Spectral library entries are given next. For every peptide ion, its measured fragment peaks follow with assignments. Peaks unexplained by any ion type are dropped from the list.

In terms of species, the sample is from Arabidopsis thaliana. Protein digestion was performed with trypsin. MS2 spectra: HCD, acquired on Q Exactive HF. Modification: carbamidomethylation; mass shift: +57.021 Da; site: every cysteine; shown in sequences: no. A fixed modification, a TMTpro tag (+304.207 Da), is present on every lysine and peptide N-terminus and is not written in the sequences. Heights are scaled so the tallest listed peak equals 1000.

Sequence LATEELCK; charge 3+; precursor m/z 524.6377
> 102.055=778 [imm. E]
> 203.103=43 [TE-28 internal]
> 213.087=48 [TE-18 internal]
> 226.163=36 [y1^2]
> 231.098=72 [TE internal]
> 241.082=119 [EE-18 internal]
> 259.093=90 [EE internal]
> 297.665=60 [y2-17^2]
> 305.214=363 [whole tag]
> 306.179=207 [y2^2]
> 390.303=143 [a1]
> 418.298=674 [b1]
> 451.320=1000 [y1]
> 461.339=35 [a2]
> 489.336=591 [b2]
> 562.389=57 [a3]
> 572.373=388 [b3-18]
> 590.383=400 [b3]
> 594.320=38 [y2-17]
> 611.351=933 [y2]
> 691.430=136 [a4]
> 701.415=110 [b4-18]
> 719.426=754 [b4]
> 724.434=133 [y3]
> 820.474=141 [a5]
> 835.471=21 [y4-18]
> 848.468=673 [b5]
> 853.484=21 [y4]
> 961.552=36 [b6]
Match confidence: very high

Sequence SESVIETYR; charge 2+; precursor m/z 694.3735
> 102.055=233 [imm. E]
> 112.087=155 [imm. R-17]
> 136.076=424 [imm. Y]
> 158.092=207 [y1-17]
> 175.119=1000 [y1]
> 305.214=376 [whole tag]
> 321.155=130 [y2-17]
> 439.229=346 [y3]
> 608.321=172 [b3]
> 707.388=404 [b4]
> 820.474=200 [b5]
> 867.457=250 [y7]
> 949.519=211 [b6]
> 1213.617=124 [b8]
Match confidence: very high

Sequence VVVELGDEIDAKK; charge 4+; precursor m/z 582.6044
> 102.055=300 [imm. E]
> 173.056=97 [GD internal]
> 217.082=40 [DE-28 internal]
> 229.118=76 [VE internal]
> 245.077=118 [DE internal]
> 286.139=111 [LGD internal]
> 302.098=80 [GDE internal]
> 305.214=216 [whole tag]
> 376.287=110 [a1]
> 404.282=514 [b1]
> 415.180=44 [ELGD internal]
> 442.314=134 [y2^2]
> 451.319=626 [y1]
> 477.832=288 [y3^2]
> 503.350=784 [b2]
> 535.346=506 [y4^2]
> 574.423=42 [a3]
> 591.888=193 [y5^2]
> 602.419=614 [b3]
> 619.372=50 [DAK internal]
> 656.409=70 [y6^2]
> 703.467=65 [a4]
> 713.921=58 [y7^2]
> 731.461=1000 [b4]
> 742.433=130 [y8^2]
> 844.544=105 [b5]
> 1016.592=64 [b7]
Match confidence: very high